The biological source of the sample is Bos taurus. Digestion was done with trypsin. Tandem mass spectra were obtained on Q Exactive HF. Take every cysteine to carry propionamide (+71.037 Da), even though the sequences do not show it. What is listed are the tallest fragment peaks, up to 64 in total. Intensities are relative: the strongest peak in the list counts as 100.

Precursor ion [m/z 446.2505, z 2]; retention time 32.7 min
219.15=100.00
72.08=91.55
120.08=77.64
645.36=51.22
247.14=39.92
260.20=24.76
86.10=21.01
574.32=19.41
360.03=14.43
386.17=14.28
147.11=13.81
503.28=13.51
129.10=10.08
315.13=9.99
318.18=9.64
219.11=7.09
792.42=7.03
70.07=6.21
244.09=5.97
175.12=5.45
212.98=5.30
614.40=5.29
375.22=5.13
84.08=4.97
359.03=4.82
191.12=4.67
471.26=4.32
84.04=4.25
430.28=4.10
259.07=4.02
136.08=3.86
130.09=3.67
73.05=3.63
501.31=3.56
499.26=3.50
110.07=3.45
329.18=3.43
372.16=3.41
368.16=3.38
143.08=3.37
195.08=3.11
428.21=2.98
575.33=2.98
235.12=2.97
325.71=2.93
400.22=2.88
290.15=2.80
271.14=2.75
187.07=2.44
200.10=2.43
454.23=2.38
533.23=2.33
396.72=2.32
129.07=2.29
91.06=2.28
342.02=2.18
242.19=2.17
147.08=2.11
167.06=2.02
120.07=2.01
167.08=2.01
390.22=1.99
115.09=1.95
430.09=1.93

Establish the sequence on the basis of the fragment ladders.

Precursor: m/z 446.2505; charge: 2+; neutral mass: 890.486 Da.

Start at 19.018 (water plus a proton) and follow the y series from the C-terminus:
y1 147.11: +128.09 = K
y2 260.20: +113.09 = L/I
y3 375.22: +115.02 = D
y(n) 503.28: +128.06 = a gap, perhaps Q, or A + G
y(n) 574.32: +71.04 = A
y(n) 645.36: +71.04 = A
y(n) 792.42: +147.06 = F
From the last y ion to the whole peptide (MH+): 99.07 = V

b ions: N-terminus first, starting mass one proton (1.007):
b2 247.14: +246.13 = a gap, perhaps F + V
b3 318.18: +71.04 = A

These singly charged ions give only part of the sequence: VFAA<gap 128.06>DLK. I and L are not distinguished.

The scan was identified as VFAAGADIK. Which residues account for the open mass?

GA accounts for the 128.06 gap (calc. 128.059).
Calculated mass 890.486 Da; observed 890.486 Da.

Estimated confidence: confident, 99%
Assigned peaks: imm V (72.08), imm K-NH3 (84.08), imm L/I (86.10), int(AA-CO) (115.09), imm F (120.08), int(AG) (129.07), y1-H2O (129.10), y1-NH3 (130.09), int(AA) (143.08), y1 (147.11), int(AD) (187.07), int(FA-CO) (191.12), int(AAG) (200.10), int(FA) (219.11), a2 (219.15), y2-H2O (242.19), int(GAD) (244.09), b2 (247.14), y2 (260.20), int(AAGA) (271.14), int(FAA) (290.15), int(AGAD) (315.13), b3 (318.18), y3 (375.22), y8(2+) (396.72), y5 (503.28), y6 (574.32), y7 (645.36), y8 (792.42)